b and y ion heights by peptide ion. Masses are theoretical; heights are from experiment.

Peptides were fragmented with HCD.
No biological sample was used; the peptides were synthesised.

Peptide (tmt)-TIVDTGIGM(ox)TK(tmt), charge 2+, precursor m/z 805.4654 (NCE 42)
331.218 999 b1
376.276 809 y1
444.302 599 b2
477.323 250 y2
543.370 230 b3
658.397 490 b4
681.380 20 y4
759.445 90 b5
816.466 190 b6
929.551 60 b7
986.572 50 b8

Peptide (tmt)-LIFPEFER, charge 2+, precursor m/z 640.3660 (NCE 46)
175.119 999 y1
304.162 70 y2
343.254 989 b1
451.230 270 y3
456.338 779 b2
580.273 40 y4
603.407 609 b3
677.325 240 y5
700.460 20 b4
824.394 120 y6
829.502 130 b5
937.478 90 y7
976.570 10 b6

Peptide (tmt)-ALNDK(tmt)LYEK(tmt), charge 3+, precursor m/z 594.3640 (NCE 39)
301.207 350 b1
376.276 450 y1
414.291 170 b2
500.813 250 b5(2+)
505.318 230 y2
528.334 120 b3
557.355 240 b6(2+)
569.865 999 y5(2+)
627.379 70 y6(2+)
638.887 110 b7(2+)
643.361 729 b4
668.382 330 y3
684.400 160 y7(2+)
703.408 160 b8(2+)
740.942 190 y8(2+)
781.466 170 y4

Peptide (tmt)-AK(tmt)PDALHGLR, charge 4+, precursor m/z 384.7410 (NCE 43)
175.119 220 y1
241.645 120 y4(2+)
288.203 30 y2
301.207 70 b1
329.736 220 b2(2+)
345.224 340 y3
435.776 999 b4(2+)
471.295 60 b5(2+)
482.283 150 y4
595.367 10 y5
666.405 20 y6
870.545 20 b4

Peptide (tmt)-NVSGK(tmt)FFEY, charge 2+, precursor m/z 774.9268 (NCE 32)
344.213 290 b1
443.282 180 b2
472.800 150 b5(2+)
530.314 140 b3
546.334 270 b6(2+)
587.335 30 b4
619.869 360 b7(2+)
684.390 999 b8(2+)
944.593 30 b5
962.518 40 y5
1019.540 160 y6
1091.661 30 b6
1106.572 410 y7
1205.640 220 y8

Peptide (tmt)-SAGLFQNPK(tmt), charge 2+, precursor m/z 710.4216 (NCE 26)
317.202 200 b1
376.276 100 y1
388.239 190 b2
445.261 130 b3
473.328 999 y2
552.324 10 y8(2+)
558.345 370 b4
587.371 300 y3
705.413 290 b5
715.430 220 y4
833.472 320 b6
862.498 300 y5
947.515 609 b7
975.582 50 y6
1032.604 180 y7
1044.568 20 b8
1103.641 140 y8

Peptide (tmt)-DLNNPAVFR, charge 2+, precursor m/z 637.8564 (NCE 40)
175.119 549 y1
322.187 110 y2
345.197 509 b1
421.256 40 y3
458.281 180 b2
492.293 20 y4
572.324 450 b3
589.346 280 y5
686.367 999 b4
703.389 70 y6
783.420 80 b5
817.432 90 y7
854.457 220 b6
930.516 320 y8
953.525 60 b7

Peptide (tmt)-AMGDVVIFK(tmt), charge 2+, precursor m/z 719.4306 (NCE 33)
301.207 470 b1
376.276 619 y1
432.248 300 b2
489.269 100 b3
523.344 589 y2
604.296 999 b4
636.428 529 y3
703.365 430 b5
735.497 320 y4
802.433 559 b6
834.565 480 y5
915.517 430 b7
949.592 60 y6
1006.613 210 y7
1062.586 120 b8
1137.654 220 y8

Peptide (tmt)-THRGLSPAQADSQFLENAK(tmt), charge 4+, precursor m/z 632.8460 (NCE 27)
376.276 666 y1
447.313 333 y2
455.247 111 b11(3+)
484.258 111 b12(3+)
526.944 111 b13(3+)
561.356 555 y3
575.967 111 b14(3+)
589.336 222 b9(2+)
624.854 222 b10(2+)
682.368 333 b11(2+)
690.398 555 y4
718.369 111 b18(3+)
789.913 999 b13(2+)
803.482 111 y5
863.447 666 b14(2+)
919.989 111 b15(2+)